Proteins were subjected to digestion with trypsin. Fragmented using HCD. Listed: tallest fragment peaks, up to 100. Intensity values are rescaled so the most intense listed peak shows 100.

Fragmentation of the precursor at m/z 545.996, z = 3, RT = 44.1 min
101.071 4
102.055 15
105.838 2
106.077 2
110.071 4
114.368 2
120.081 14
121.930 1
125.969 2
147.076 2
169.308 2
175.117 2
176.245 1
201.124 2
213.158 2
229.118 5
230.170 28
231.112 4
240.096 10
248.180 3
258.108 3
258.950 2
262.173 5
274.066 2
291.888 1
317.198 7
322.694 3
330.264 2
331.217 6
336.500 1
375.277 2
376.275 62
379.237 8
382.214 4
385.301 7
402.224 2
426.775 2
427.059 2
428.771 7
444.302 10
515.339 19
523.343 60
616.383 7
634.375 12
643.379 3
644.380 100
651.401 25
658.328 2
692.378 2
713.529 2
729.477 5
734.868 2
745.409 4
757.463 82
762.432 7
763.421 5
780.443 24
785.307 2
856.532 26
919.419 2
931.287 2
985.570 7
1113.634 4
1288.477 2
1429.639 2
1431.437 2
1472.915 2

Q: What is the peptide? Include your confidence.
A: [TMT6plex]-TIAELVEQFK[TMT6plex] [0.90]

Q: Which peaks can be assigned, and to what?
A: 101.071 (immonium Q); 102.055 (immonium E); 120.081 (immonium F); 201.124 (int VE-CO); 213.158 (int LV); 229.118 (int VE); 230.170 (intact tag); 240.096 (int EQ-H2O); 258.108 (int EQ); 262.173 (y2^2+); 331.217 (b1); 376.275 (y1); 382.214 (y4-NH3^2+); 444.302 (b2); 515.339 (b3); 523.343 (y2); 616.383 (a4); 634.375 (y3-NH3); 644.380 (b4); 651.401 (y3); 757.463 (b5); 762.432 (y4-H2O); 763.421 (y4-NH3); 780.443 (y4); 856.532 (b6); 985.570 (b7); 1113.634 (b8)

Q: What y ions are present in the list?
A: y1, y2, y3 and y4.

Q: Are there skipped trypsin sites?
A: No missed sites.

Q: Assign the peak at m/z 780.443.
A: Ion y4 is the peak at m/z 780.443: the last 4 residues (EQFK), charge 1+.